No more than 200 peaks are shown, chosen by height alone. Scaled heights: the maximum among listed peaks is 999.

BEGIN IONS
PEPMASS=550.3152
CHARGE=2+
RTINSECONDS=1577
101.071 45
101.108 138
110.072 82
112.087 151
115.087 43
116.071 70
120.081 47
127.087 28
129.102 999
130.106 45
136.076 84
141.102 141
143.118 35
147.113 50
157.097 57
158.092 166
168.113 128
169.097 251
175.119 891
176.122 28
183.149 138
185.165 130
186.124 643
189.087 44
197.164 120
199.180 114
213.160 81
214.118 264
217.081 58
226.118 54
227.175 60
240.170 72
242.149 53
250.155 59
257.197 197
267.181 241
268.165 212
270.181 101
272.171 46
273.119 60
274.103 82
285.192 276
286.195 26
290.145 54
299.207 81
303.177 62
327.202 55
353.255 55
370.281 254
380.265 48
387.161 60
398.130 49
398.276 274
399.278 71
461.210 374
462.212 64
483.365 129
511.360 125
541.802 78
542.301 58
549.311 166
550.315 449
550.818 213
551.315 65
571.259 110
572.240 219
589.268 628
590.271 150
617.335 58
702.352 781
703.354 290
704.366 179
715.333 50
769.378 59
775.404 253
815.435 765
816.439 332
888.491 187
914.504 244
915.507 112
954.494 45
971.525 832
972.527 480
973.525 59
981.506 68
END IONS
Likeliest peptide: KGVLIQGNDR - firm, 99%
Modifications: none; Elemental formula: C46H82N16O15; Calculated mass: 1098.6146 Da; Explained intensity: 81%; Residues whose order the peaks leave open: G7-N8
Annotated peaks:
- 101.071: imm Q
- 101.108: a1
- 112.087: imm R-NH3
- 129.102: int(GV-CO)
- 130.106: int(GV-CO) 13C
- 157.097: int(GV)
- 158.092: y1-NH3
- 168.113: b2-H2O
- 169.097: b2-NH3
- 175.119: y1
- 176.122: y1 13C
- 185.165: int(VL-CO)
- 186.124: b2
- 199.180: int(LI-CO)
- 213.160: int(VL)
- 227.175: int(LI)
- 242.149: int(IQ)
- 257.197: a3
- 267.181: b3-H2O
- 268.165: b3-NH3
- 270.181: int(GVL)
- 273.119: y2-NH3
- 285.192: b3
- 286.195: b3 13C
- 290.145: y2
- 370.281: a4
- 380.265: b4-H2O
- 387.161: y3-NH3
- 398.276: b4
- 399.278: b4 13C
- 461.210: y4
- 462.212: y4 13C
- 483.365: a5
- 511.360: b5
- 541.802: precursor-NH3^2
- 542.301: precursor-NH3^2 13C
- 550.315: precursor^2
- 550.818: precursor^2 13C
- 551.315: precursor^2 13C2
- 571.259: y5-H2O
- 572.240: y5-NH3
- 589.268: y5
- 590.271: y5 13C
- 702.352: y6
- 703.354: y6 13C
- 815.435: y7
- 816.439: y7 13C
- 914.504: y8
- 915.507: y8 13C
- 954.494: y9-NH3
- 971.525: y9
- 972.527: y9 13C
- 973.525: y9 13C2

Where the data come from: organism=Synechococcus elongatus PCC 7942 = FACHB-805. Conditions of this sample: strain: PCC 7942; material: isolated thylakoid membranes; genotype: wild type; medium: BG11; treatment: growth light (40 µmol photons m-2 s-1); time: 14 days. Digested with trypsin. The instrument used was Q Exactive.